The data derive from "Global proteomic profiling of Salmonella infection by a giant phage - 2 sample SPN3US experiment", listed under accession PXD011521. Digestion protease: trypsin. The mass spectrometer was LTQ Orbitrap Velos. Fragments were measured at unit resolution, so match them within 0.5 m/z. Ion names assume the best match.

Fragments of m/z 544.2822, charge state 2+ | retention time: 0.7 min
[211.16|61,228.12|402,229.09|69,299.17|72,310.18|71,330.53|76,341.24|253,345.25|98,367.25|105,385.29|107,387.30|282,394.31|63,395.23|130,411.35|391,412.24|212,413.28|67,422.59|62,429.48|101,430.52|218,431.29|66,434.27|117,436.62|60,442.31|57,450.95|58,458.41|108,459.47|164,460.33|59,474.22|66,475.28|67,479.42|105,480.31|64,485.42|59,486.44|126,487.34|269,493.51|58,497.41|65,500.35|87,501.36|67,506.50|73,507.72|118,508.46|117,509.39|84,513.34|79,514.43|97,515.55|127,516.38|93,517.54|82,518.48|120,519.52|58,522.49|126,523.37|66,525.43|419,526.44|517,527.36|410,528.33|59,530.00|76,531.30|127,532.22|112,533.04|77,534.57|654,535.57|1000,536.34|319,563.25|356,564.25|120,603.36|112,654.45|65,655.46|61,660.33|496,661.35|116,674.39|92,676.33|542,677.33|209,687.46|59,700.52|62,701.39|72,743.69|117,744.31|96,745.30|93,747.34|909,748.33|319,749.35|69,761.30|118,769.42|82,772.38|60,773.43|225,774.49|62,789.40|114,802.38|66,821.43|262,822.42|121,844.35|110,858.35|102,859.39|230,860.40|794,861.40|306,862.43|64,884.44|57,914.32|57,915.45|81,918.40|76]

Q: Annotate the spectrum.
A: 434.27 [y_4]; 563.25 [y_5 +E]; 676.33 [y_6 +L]; 747.34 [y_7 +A]; 860.40 [y_8 +I]; 228.12 [b_2 +LN]; 341.24 [b_3 +I]; 412.24 [b_4 +A]; 525.43 [b_5 +L]; 654.45 [b_6 +E]; 769.42 [b_7 +D]; 884.44 [b_8 +D]; 211.16 [b_2-NH3]; 394.31 [b_4-H2O]; 395.23 [b_4-NH3]; 535.57 [prec-H2O(2+)]; 413.28 [b_4+i]; 564.25 [y_5+i]; 677.33 [y_6+i]; 748.33 [y_7+i]; 861.40 [y_8+i]

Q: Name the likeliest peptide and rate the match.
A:
  LNIALEDDGK	near certain

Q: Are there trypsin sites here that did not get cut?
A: Zero.